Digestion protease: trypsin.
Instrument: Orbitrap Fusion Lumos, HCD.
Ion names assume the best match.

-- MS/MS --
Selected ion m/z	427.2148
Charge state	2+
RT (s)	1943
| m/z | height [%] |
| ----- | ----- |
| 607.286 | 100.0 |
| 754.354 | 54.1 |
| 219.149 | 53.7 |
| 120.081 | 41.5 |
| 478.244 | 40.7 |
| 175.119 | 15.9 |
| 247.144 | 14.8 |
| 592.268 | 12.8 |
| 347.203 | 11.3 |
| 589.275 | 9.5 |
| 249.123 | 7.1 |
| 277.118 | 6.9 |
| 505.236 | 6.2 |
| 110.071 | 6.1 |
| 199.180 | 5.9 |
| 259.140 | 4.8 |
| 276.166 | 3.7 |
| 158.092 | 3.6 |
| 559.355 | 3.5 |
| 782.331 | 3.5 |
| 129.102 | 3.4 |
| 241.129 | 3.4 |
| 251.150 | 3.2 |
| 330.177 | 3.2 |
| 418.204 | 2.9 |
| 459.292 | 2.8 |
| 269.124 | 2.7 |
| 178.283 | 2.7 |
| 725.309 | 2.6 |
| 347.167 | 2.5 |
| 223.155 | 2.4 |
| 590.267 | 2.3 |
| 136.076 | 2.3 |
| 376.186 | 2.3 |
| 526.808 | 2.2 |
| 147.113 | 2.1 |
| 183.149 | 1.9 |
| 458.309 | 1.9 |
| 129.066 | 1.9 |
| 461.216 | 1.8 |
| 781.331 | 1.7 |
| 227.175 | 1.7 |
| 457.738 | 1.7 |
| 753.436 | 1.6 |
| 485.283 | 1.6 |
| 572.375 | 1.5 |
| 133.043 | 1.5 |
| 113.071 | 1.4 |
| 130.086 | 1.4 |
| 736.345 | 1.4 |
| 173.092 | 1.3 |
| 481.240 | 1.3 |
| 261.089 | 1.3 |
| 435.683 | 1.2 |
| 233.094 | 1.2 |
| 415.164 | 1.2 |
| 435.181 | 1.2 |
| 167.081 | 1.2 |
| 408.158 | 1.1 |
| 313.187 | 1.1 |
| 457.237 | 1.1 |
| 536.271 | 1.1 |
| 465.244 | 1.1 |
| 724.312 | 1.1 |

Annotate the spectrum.
immonium F 120.081 | y1-NH3 158.092 | internal-AT 173.092 | y1 175.119 | a2 219.149 | internal-EM-CO 233.094 | b2 247.144 | internal-FE-CO 249.123 | y2-NH3 259.140 | internal-EM 261.089 | y2 276.166 | internal-FE 277.118 | y3-NH3 330.177 | y3 347.203 | b3 376.186 | internal-FEM 408.158 | y4-NH3 461.216 | y4 478.244 | y5-H2O 589.275 | y5 607.286 | y6-H2O 736.345 | y6 754.354

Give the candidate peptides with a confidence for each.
{"VFEMATR": "very high, 99%"}

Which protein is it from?
Transforming protein RhoA (RHOA, P61586), residues 170 to 176 (shared; other genes: 1).

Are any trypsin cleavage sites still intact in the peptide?
None present.